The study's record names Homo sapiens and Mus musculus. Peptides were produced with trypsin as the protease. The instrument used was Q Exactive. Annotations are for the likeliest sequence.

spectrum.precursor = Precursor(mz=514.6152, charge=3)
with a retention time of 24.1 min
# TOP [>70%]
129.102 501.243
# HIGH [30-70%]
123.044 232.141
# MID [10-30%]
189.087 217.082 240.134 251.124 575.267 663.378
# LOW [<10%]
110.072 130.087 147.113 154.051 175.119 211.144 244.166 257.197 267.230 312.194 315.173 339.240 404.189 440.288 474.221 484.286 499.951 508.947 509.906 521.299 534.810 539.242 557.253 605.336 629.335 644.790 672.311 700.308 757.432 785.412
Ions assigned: 175.12 is y1 | 189.09 is a2 | 211.14 is internal PI | 217.08 is b2 | 232.14 is y2 | 251.12 is y5++ | 257.20 is internal KK | 312.19 is internal TPI | 315.17 is y6++ | 339.24 is internal PIK | 404.19 is y4 | 440.29 is internal KTPI | 474.22 is b4 | 484.29 is y9++ | 501.24 is y5 | 508.95 is precursor-NH3+++ | 521.30 is b9++ | 534.81 is y10++ | 557.25 is b5-H2O | 575.27 is b5 | 629.34 is y6 | 663.38 is y12++ | 672.31 is b6 | 757.43 is y7 | 785.41 is b7
Candidates:
1) SEEKTPIKKPGDGR, very strong, 99%
Modified residues: none
Chemical formula: C65H112N20O23
Monoisotopic mass: 1540.8209 Da
Precursor mass error: +1.8 ppm
Matched intensity: 60%
Cleavages seen: 10 of 13
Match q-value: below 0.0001
From protein: Double-stranded RNA-binding protein Staufen homolog 1 (STAU1, O95793)
Position in protein: 368-381